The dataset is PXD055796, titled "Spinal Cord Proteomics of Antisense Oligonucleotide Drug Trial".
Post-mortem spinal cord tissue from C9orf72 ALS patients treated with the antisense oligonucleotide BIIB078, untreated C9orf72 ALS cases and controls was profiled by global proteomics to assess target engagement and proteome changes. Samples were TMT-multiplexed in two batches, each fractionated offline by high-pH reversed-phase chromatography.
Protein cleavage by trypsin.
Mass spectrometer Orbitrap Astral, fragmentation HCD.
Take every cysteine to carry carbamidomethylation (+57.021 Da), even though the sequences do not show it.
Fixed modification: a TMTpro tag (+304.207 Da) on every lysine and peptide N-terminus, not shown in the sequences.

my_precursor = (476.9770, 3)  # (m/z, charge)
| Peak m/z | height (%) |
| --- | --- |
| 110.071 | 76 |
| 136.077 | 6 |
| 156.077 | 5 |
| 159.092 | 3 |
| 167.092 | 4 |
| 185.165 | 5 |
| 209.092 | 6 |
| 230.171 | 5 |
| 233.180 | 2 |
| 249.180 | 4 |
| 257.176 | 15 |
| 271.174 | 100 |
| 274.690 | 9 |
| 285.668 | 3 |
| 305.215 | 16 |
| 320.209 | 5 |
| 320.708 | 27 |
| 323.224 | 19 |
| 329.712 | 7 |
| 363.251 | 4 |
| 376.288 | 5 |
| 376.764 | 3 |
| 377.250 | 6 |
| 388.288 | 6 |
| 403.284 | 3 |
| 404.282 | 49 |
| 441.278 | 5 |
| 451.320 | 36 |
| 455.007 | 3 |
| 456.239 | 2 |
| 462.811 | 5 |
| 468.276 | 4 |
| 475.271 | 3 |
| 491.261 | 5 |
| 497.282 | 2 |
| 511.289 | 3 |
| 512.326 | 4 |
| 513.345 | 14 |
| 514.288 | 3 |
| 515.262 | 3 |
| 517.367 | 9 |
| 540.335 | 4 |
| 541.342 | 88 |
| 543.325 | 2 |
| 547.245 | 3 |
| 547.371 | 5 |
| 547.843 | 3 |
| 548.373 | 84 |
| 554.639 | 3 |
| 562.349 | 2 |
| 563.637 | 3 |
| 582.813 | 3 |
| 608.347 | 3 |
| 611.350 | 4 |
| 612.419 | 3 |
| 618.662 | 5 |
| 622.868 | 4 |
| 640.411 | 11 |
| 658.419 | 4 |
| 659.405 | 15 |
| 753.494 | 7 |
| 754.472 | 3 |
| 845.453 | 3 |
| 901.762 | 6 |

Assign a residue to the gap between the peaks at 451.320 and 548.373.
The observed gap, 97.053, agrees with the residue mass of proline (P), 97.053.

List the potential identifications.
#1 VHVIQPK (confidence 98%)

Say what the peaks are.
- Imm-H, 110.071
- b2^2+, 271.174
- y2^2+, 274.690
- whole tag, 305.215
- b3^2+, 320.708
- a1, 376.288
- b4^2+, 377.250
- b1, 404.282
- b5^2+, 441.278
- y1, 451.320
- a2, 513.345
- b2, 541.342
- y2, 548.373
- a3, 612.419
- b3, 640.411
- y3-H2O, 658.419
- y3-NH3, 659.405
- b4, 753.494

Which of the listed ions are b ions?
b1, b2, b3, b4 and b5.

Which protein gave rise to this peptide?
C-Jun-amino-terminal kinase-interacting protein 3 (MAPK8IP3, Q9UPT6), residues 1067 to 1073.